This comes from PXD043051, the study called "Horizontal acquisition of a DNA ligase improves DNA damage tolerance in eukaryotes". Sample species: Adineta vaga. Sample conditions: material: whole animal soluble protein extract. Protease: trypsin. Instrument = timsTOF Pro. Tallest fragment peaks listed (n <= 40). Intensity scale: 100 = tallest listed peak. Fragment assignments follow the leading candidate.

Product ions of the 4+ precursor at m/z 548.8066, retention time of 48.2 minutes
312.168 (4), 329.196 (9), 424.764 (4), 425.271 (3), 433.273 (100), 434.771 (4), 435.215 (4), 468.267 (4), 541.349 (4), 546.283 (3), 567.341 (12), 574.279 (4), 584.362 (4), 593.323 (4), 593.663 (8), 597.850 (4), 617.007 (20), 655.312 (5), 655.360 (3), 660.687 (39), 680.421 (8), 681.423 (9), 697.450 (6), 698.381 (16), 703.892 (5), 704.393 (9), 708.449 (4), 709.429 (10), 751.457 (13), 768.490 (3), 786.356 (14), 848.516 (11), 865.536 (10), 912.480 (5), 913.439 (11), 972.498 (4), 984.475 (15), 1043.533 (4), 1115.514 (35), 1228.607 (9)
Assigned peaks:
* 329.20 = y3
* 584.36 = y5
* 697.45 = y6
* 768.49 = y7
* 865.54 = y8
* 433.27 = y8^2+
* 597.85 = y11^2+
* 655.36 = y12^2+
* 703.89 = y13^2+
* 593.32 = y16^3+
* 617.01 = y17^3+
* 660.69 = y18^3+
* 698.38 = y19^3+
* 312.17 = y3-NH3
* 468.27 = y4-NH3
* 567.34 = y5-NH3
* 680.42 = y6-NH3
* 751.46 = y7-NH3
* 848.52 = y8-NH3
* 424.76 = y8-NH3^2+
* 593.66 = y16^3+ iso1
Top candidate: VLMATNRPDTLDPALVRPGR - 99%
Share of listed intensity explained: 65% | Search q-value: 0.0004 | Neutral mass: 2191.197 Da